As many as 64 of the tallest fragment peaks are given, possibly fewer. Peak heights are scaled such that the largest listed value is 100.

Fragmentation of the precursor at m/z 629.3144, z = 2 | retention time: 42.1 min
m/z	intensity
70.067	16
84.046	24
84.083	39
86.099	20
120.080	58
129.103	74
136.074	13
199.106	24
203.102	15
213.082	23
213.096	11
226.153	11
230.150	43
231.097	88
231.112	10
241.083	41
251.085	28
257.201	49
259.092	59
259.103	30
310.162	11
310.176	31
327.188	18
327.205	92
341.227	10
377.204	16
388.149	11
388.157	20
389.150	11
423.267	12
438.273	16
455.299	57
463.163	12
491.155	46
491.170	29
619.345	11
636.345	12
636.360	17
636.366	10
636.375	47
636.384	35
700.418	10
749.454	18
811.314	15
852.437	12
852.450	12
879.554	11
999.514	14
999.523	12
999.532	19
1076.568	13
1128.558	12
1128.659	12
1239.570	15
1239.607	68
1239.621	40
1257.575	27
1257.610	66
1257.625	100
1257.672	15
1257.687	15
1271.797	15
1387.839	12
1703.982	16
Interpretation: EEFCLPTKKY
Posterior probability: 0.99
Formula: C58H88N12O17S
Monoisotopic mass: 1256.6111 Da
Precursor mass error: +2.5 ppm
Bond coverage: 7 of 9
Measured neutral mass: 1256.614 Da
Order not shown by the fragments: P6-T7, K9-Y10
What each peak is:
70.07	Imm-P
86.10	Imm-L/I
120.08	Imm-F
136.07	Imm-Y
231.10	a2
241.08	b2-H2O
259.09	b2
310.18	y2
327.21	int PTK
388.15	b3-H2O
438.27	y3
455.30	int PTKK
491.16	b4-H2O
619.35	y5-NH3
636.38	y5
749.45	y6
852.45	y7
999.53	y8
1128.56	y9
1257.61	p

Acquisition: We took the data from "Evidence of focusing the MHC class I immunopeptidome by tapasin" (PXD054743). The biological source of the sample is Homo sapiens. The study asks whether the peptide-editing chaperone tapasin focuses the MHC class I peptide repertoire toward high-affinity ligands. MHC class I peptides were eluted from 721.220 cells engineered to express tapasin and one of three closely related allomorphs: HLA-B*44:02 (tapasin dependent), HLA-B*44:05 (tapasin independent) or HLA-B*44:05 W147A (tapasin dependent). The peptides of each line were fractionated into pools and analysed by mass spectrometry. Sample conditions: strain: LCL 721.220; material: B-lymphoblast cell line; genotype: HLA-B*44:02 with tapasin; extract: MHC class I immunoaffinity purified peptides, acid eluted; fraction: 6. Prep note: protease digestion skipped. Run on TripleTOF 5600.